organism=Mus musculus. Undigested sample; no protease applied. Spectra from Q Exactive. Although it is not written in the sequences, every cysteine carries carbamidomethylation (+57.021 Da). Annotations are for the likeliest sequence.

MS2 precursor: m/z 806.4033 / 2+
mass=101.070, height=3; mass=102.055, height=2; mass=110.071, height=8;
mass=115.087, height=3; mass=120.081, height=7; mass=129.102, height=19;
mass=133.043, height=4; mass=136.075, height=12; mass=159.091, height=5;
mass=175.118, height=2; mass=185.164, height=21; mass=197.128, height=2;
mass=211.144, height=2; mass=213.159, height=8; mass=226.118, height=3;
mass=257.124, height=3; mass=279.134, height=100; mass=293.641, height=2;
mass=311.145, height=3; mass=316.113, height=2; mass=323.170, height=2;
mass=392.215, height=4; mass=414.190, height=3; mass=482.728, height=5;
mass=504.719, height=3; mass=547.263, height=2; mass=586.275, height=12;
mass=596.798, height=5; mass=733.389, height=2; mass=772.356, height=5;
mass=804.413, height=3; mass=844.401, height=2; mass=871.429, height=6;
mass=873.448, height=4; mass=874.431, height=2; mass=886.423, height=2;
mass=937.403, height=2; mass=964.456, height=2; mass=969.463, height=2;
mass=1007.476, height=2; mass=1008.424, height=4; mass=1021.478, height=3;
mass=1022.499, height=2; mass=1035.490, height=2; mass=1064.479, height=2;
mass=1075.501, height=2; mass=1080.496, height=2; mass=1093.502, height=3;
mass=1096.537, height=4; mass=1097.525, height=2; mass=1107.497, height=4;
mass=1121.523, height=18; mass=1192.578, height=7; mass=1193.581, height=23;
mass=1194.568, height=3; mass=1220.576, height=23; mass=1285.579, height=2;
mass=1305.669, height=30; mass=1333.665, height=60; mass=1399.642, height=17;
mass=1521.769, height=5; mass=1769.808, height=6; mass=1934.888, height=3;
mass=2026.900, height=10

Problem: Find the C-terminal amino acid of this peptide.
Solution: It is tyrosine (Y).

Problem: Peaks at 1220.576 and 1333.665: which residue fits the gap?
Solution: The two peaks differ by 113.089; this matches leucine or isoleucine (L/I), residue mass 113.084.

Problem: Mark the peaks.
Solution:
ion	m/z
y2	279.13
b12	1333.67
a12	1305.67
b11	1220.58
a2	185.16
y12	1399.64
Y immonium	136.08
b2	213.16
a11	1192.58
C(cam) immonium	133.04
y3	392.22
Q immonium	101.07
y8	1021.48
y10	1285.58
b9	1035.49
internal-LP	211.14
y6	733.39

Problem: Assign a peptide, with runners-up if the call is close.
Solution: IVGGYTCQRNALPY (confidence 99%)

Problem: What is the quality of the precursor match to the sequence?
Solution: The error is +2.8 ppm, given a calculated m/z of 806.4010.

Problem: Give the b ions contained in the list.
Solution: b2, b9, b11 and b12.